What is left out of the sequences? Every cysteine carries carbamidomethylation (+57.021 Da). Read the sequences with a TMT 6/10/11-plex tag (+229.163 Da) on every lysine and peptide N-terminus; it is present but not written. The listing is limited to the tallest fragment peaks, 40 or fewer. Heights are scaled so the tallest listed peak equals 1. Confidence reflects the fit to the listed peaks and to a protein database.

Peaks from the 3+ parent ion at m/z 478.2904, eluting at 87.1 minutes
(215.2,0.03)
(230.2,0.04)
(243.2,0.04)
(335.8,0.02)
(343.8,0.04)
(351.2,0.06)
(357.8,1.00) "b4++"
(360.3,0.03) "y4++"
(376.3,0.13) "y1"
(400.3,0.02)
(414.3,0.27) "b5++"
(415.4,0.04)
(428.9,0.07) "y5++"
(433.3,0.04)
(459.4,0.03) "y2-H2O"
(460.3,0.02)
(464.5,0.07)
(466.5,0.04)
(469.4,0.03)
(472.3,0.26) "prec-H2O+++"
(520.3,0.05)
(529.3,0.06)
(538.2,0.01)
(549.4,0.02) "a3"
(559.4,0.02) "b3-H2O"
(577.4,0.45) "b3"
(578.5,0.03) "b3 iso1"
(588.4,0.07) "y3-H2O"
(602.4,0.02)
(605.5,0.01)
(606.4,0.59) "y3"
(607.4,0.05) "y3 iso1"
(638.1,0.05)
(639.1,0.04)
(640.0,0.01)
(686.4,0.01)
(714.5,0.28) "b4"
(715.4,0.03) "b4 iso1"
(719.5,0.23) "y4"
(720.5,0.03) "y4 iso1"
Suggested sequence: FSIHIETK [secure, 98%]
Modifications: only the fixed ones
Chemical formula: C61[13C]8H111N13[15N]2O17
Monoisotopic mass: 1431.8491 Da
Error: +0.2 ppm
Intensity explained: 83%
Bonds covered: 4 of 7
Protein match: Cytoplasmic phosphatidylinositol transfer protein 1 (PITPNC1, Q9UKF7)
Protein positions: 105-112
Protein's organism: Homo sapiens
Precursor neutral mass: 1431.849 Da
Residues the ladder does not order: F1-I3, E6-T7

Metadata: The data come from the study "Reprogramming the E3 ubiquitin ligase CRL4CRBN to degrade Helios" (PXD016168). Organism: Homo sapiens. Conditions of this sample: run type: fraction series; strain: Jurkat; material: cells; health: T-cell acute lymphoblastic leukemia cell line; time: 4 hours; tmt channels: vehicle (DMSO) x3, ALV1 1 µM, ALV2 1 µM; fraction: 8. Peptides were produced with trypsin as the protease. Mass spectrometer Orbitrap Fusion Lumos, fragmentation CID. Fragment m/z values are accurate only to about 0.5.